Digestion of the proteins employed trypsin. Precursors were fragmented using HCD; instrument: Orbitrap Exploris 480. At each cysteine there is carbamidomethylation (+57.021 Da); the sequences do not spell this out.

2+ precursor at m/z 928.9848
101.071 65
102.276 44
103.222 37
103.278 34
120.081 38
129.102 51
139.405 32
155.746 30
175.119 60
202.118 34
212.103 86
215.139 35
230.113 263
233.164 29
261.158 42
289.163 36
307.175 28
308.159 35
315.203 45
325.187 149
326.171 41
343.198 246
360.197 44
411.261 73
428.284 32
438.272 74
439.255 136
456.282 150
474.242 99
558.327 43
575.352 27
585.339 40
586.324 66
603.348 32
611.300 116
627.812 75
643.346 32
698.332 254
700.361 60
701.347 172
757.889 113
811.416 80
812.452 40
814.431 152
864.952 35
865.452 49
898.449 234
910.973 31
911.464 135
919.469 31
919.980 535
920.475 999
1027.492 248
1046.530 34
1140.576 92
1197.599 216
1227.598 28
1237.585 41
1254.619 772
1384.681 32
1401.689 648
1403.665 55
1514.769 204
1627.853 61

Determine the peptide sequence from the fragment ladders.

Precursor m/z 928.9848, charge 2+, neutral mass 1855.955 Da.

y series, read from the C-terminus, starting from water plus a proton (19.018):
y1 175.119: +156.101 = R
y2 289.163: +114.044 = N
y3 360.197: +71.034 = A
y4 474.242: +114.045 = N
y5 611.300: +137.058 = H
y6 698.332: +87.032 = S
y7 811.416: +113.084 = L/I
y8 898.449: +87.033 = S
y9 1027.492: +129.043 = E
y10 1140.576: +113.084 = L/I
y11 1197.599: +57.023 = G
y12 1254.619: +57.020 = G
y13 1401.689: +147.070 = F
y14 1514.769: +113.080 = L/I
y15 1627.853: +113.084 = L/I
Beyond the last y ion, up to the whole peptide (MH+): 229.11 = perhaps Q + T (order unknown)

With a proton (1.007) as the starting point, the b ladder from the N-terminus reads:
b2 230.113: +229.106 = perhaps Q + T (order unknown)
b3 343.198: +113.085 = L/I
b4 456.282: +113.084 = L/I
b5 603.348: +147.066 = F

Combined: [229.106 Da]LLFGGLESLSHNANR. These steps give only the mass of each gap. Read L as L or I.

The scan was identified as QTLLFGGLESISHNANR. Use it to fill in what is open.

229.106 = QT (calculated 229.106)
The peptide's calculated mass is 1855.954 Da.

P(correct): 0.99
Explained peaks: a(1) = 101.071, imm F = 120.081, y(1) = 175.119, a(2) = 202.118, b(2)-H2O = 212.103, internal-TL = 215.139, b(2) = 230.113, internal-LF-CO = 233.164, internal-LF = 261.158, y(2) = 289.163, a(3) = 315.203, b(3)-H2O = 325.187, b(3)-NH3 = 326.171, b(3) = 343.198, y(3) = 360.197, a(4) = 428.284, b(4)-H2O = 438.272, b(4)-NH3 = 439.255, b(4) = 456.282, y(4) = 474.242, a(5) = 575.352, b(5)-H2O = 585.339, b(5)-NH3 = 586.324, b(5) = 603.348, y(5) = 611.300, y(12) 2+ = 627.812, b(6)-NH3 = 643.346, y(6) = 698.332, b(7)-NH3 = 700.361, y(13) 2+ = 701.347, y(14) 2+ = 757.889, y(7) = 811.416, y(15) 2+ = 814.431, y(16) 2+ = 864.952, y(16) 2+ iso1 = 865.452, y(8) = 898.449, precursor-H2O 2+ = 919.980, precursor-NH3 2+ = 920.475, y(9) = 1027.492, y(10) = 1140.576, y(11) = 1197.599, y(12)-NH3 = 1237.585, y(12) = 1254.619, y(13) = 1401.689, y(14) = 1514.769, y(15) = 1627.853